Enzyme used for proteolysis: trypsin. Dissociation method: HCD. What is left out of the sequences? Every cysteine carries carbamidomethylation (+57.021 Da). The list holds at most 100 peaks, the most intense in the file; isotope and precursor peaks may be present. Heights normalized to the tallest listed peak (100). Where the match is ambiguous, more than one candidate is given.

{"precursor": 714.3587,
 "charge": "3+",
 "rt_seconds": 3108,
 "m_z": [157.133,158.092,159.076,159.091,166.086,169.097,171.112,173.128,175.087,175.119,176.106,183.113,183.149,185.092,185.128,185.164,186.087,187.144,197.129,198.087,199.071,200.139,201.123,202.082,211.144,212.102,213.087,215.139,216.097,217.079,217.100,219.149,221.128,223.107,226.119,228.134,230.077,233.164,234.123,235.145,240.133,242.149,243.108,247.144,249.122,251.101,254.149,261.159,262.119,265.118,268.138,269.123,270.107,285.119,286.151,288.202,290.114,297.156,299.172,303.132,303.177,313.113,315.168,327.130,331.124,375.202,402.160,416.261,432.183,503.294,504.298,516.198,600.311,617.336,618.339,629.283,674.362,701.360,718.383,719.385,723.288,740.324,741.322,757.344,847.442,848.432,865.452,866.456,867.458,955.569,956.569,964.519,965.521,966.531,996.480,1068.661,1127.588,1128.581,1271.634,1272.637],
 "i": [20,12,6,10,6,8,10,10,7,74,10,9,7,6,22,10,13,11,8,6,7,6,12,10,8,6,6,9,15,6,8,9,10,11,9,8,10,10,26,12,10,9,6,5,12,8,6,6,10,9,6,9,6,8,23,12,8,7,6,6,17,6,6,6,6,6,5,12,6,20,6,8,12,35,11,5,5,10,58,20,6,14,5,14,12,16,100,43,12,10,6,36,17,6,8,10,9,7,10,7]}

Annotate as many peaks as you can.
175.119 = y1 +R; 303.177 = y2 +Q; 416.261 = y3 +I; 503.294 = y4 +S; 617.336 = y5 +N; 718.383 = y6 +T; 865.452 = y7 +F; 964.519 = y8 +V; 1127.588 = y9 +Y; 1271.634 = y11 +GS; 185.128 = b2 +IA; 299.172 = b3 +N; 629.283 = b6 +DTN; 757.344 = b8 +AG; 158.092 = y1-NH3; 286.151 = y2-NH3; 600.311 = y5-NH3; 701.360 = y6-NH3; 847.442 = y7-H2O; 848.432 = y7-NH3; 740.324 = b8-NH3; 996.480 = b11-H2O; 157.133 = a2; 171.112 = int. GL; 173.128 = int. SI-CO; 183.113 = int. SI-H2O; 186.087 = int. AN; 198.087 = int. TN-H2O; 199.071 = int. DT-H2O; 201.123 = int. SI; 202.082 = int. NS; 216.097 = int. TN; 217.079 = int. DT; 219.149 = int. VF-CO; 221.128 = int. FT-CO; 223.107 = int. SY-CO; 228.134 = int. GLG; 230.077 = int. ND; 242.149 = int. IQ; 243.108 = int. NAG; 247.144 = int. VF; 249.122 = int. FT; 251.101 = int. SY; 285.119 = int. TNS-H2O; 297.156 = int. NSI-H2O; 303.132 = int. TNS; 313.113 = int. NDT-H2O; 315.168 = int. NSI; 331.124 = int. NDT; 402.160 = int. ANDT; 504.298 = y4 isotope; 618.339 = y5 isotope; 719.385 = y6 isotope; 741.322 = b8-NH3 isotope; 866.456 = y7 isotope; 867.458 = y7 2nd isotope; 965.521 = y8 isotope; 966.531 = y8 2nd isotope; 1272.637 = y11 isotope

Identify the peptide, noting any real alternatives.
IANDTNAGLGSYVFTNSIQR
Confidence: 99%

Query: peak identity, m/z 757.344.
m/z 757.344: b8, the first 8 residues (IANDTNAG), charge 1+.

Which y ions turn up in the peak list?
y1, y2, y3, y4, y5, y6, y7, y8, y9 and y11.

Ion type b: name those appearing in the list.
b2, b3, b6 and b8.

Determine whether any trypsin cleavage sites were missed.
There are none.